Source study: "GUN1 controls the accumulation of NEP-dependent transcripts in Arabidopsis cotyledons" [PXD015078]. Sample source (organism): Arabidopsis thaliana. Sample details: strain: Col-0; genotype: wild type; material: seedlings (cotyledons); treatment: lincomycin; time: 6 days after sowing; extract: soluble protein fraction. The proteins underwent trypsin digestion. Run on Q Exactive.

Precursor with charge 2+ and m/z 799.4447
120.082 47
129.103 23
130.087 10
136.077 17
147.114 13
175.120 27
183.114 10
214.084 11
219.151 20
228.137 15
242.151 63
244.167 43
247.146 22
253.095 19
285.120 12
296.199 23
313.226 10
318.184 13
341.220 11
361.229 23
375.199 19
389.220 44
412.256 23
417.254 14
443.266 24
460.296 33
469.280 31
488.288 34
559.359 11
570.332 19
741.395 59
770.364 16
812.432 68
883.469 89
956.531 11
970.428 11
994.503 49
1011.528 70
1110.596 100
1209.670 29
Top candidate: AGIFVVQAAGNTGPAPK
Reliability: 0.99
Other possibilities: none
Modifications: none; Elemental formula: C72H116N20O21; Error: +7.8 ppm; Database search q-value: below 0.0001; Neutral mass: 1596.875 Da
Fragment ions:
* 147.114 = y1 +K
* 244.167 = y2 +P
* 412.256 = y4 +PA
* 469.280 = y5 +G
* 570.332 = y6 +T
* 741.395 = y8 +GN
* 812.432 = y9 +A
* 883.469 = y10 +A
* 1011.528 = y11 +Q
* 1110.596 = y12 +V
* 1209.670 = y13 +V
* 242.151 = b3 +AGI
* 389.220 = b4 +F
* 488.288 = b5 +V
* 129.103 = y1-H2O
* 130.087 = y1-NH3
* 994.503 = y11-NH3
* 460.296 = a5
* 219.151 = int(FV-CO)
* 228.137 = int(VQ)
* 247.146 = int(FV)
* 318.184 = int(GIF)
* 417.254 = int(GIFV)
* 120.082 = Imm-F